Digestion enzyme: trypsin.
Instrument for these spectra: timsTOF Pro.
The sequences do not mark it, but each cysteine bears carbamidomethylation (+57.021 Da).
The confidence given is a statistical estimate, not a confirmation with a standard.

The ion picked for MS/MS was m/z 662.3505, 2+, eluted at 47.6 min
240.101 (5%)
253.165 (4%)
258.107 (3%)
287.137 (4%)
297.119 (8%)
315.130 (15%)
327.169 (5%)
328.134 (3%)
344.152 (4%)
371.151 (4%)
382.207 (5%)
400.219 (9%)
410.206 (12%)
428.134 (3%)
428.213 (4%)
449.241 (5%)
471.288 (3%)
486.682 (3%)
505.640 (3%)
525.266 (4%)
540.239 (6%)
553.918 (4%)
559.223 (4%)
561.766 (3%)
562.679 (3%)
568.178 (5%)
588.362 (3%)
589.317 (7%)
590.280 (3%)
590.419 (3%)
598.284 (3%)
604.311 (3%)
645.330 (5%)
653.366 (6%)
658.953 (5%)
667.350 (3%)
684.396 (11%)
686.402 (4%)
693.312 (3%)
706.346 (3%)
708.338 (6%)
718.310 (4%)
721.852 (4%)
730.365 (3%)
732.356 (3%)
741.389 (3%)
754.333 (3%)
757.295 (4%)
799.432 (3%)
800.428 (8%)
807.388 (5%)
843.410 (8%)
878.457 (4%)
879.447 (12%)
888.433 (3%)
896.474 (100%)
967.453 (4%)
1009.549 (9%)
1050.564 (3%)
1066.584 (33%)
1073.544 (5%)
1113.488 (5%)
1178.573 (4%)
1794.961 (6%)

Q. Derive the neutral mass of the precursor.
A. (m/z − 1.00728) × 2 = 1322.686 Da.

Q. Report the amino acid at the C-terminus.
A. Residue: lysine (K).

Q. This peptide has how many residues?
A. The peptide has 12 residues.

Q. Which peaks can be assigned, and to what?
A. y4 (471.29), y6 +NV (684.40), y7 +D (799.43), y7++ (400.22), y8 +P (896.47), y9 +L (1009.55), y10 +G (1066.58), b2 +EQ (258.11), b3 +G (315.13), b4 +L (428.21), b5 +P (525.27), b7 +DN (754.33), b9 +VN (967.45), y8-H2O (878.46), y8-NH3 (879.45), y11-NH3++ (589.32), b2-H2O (240.10), b3-H2O (297.12), b4-H2O (410.21), a3 (287.14), internal PDNVN (540.24)

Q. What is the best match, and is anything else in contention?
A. EQGLPDNVNPLK
P(correct): 99%
Alternatives: none

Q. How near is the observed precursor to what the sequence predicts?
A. A theoretical m/z of 662.3488 puts the error at +2.6 ppm.

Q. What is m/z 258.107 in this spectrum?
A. The identity of the m/z 258.107 peak is b2: the first 2 residues (EQ), charge 1+.